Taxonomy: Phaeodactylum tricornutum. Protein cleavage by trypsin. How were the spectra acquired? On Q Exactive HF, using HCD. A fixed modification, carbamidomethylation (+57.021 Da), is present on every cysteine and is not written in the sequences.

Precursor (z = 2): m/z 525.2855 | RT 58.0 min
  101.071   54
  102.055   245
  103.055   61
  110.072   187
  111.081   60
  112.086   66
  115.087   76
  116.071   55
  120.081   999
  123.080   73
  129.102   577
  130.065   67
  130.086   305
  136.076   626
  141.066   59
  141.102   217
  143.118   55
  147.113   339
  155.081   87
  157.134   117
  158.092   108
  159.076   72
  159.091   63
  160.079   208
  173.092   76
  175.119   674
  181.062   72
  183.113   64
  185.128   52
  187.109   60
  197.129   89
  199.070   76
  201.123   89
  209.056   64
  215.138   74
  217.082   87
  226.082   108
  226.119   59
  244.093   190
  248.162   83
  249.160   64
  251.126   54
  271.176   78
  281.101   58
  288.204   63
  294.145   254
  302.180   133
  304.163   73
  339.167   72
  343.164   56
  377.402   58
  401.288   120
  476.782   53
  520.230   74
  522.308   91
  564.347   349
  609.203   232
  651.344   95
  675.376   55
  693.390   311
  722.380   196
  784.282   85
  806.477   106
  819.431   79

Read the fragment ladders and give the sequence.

For precursor m/z 525.2855 and charge 2+: neutral mass 1048.556 Da.

y ions: C-terminus first, starting mass water plus a proton (19.018):
y1 175.119: +156.101 = R
y2 288.204: +113.085 = L/I
y3 401.288: +113.084 = L/I
y4 564.347: +163.059 = Y
y5 693.390: +129.043 = E
y6 806.477: +113.087 = L/I
MH+ exceeds the last y ion by 243.09, corresponding to maybe D + Q, or E + N, or G + W; order not shown

Partial sequence: <243.09>LEYLLR. L = Leu or Ile.

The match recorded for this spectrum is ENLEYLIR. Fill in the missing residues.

- EN: calculated 243.086, observed 243.09
Calculated mass 1048.555 Da; observed 1048.556 Da.

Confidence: high
Fragment matches:
| m/z | ion |
|---|---|
| 102.055 | a(1) |
| 112.086 | Imm-R-NH3 |
| 136.076 | Imm-Y |
| 158.092 | y(1)-NH3 |
| 175.119 | y(1) |
| 226.082 | b(2)-H2O |
| 244.093 | b(2) |
| 271.176 | y(2)-NH3 |
| 288.204 | y(2) |
| 339.167 | b(3)-H2O |
| 401.288 | y(3) |
| 564.347 | y(4) |
| 693.390 | y(5) |
| 806.477 | y(6) |